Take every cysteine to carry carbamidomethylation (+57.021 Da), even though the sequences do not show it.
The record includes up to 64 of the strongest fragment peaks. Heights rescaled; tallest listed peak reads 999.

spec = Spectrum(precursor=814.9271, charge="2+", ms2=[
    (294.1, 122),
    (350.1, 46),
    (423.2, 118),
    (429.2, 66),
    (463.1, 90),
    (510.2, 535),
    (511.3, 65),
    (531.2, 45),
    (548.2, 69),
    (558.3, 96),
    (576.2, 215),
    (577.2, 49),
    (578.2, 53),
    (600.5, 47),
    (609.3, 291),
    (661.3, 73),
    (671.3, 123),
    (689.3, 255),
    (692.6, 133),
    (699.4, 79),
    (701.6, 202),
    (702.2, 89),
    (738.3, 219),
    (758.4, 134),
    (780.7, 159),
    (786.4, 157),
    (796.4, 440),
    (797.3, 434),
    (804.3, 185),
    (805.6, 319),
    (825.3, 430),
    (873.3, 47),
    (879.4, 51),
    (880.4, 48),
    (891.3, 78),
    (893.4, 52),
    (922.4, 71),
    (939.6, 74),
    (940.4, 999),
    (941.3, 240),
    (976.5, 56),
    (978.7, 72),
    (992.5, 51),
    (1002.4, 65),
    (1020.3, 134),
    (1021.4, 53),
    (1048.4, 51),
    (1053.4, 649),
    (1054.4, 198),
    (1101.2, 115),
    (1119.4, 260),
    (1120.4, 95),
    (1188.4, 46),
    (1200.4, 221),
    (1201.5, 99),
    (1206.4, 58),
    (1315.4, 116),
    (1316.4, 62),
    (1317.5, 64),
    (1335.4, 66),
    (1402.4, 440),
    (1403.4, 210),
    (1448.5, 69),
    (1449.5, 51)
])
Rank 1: LLSDFLDSEVSELR(+6.02), high
Molecular formula: C65[13C]6H115N17O26
Monoisotopic mass: 1627.8400 Da
Precursor error: -0.2 ppm
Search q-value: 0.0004
Source protein: Condensin complex subunit 3 (NCAPG, Q9BPX3)
Protein positions: 695-708
Observed mass: 1627.840 Da
Residues the ladder does not order: L13-R14
Ion assignments: 940.4 y8 | 1053.4 y9 | 510.2 y4 | 1402.4 y12 | 825.3 y7 | 805.6 p-18^2 | 609.3 y5 | 1119.4 b10 | 689.3 b6 | 941.3 y8 M+1 | 1200.4 y10 | 738.3 y6 | 576.2 b5 | 1403.4 y12 M+1 | 1054.4 y9 M+1 | 804.3 b7 | 786.4 b7-18 | 758.4 y13^2 | 1020.3 b9 | 671.3 b6-18 | 294.1 y2 | 423.2 y3 | 1315.4 y11 | 1201.5 y10 M+1 | 558.3 b5-18 | 1120.4 b10 M+1 | 702.2 y12^2 | 891.3 b8 | 661.3 a6 | 922.4 y8-18 | 548.2 a5 | 1335.4 b12 | 429.2 b4 | 511.3 y4 M+1 | 1002.4 b9-18 | 1317.5 b12-18 | 1316.4 y11 M+1 | 1206.4 b11 | 1021.4 b9 M+1 | 992.5 a9 | 577.2 b5 M+1 | 873.3 b8-18 | 1188.4 b11-18

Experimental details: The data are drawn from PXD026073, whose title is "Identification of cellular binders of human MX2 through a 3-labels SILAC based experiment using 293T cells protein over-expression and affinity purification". This one is from Homo sapiens. The study searches for cellular proteins that bind the interferon-induced antiviral protein MX2 in human 293T cells. Tagged MX2, MX1, the MX2 R11-13A mutant, GFP or GFP fused to the MX2 amino-terminal domain, or empty vector were over-expressed in cells labelled by 3-plex SILAC, affinity purified, pooled and compared by binding protein ratios. Conditions of this sample: strain: 293T; material: cell lysate; extract: streptavidin affinity purification. Digest: trypsin. The mass spectrometer used for acquisition was LTQ Orbitrap Velos. The fragment scans are low resolution (about ±0.5 m/z).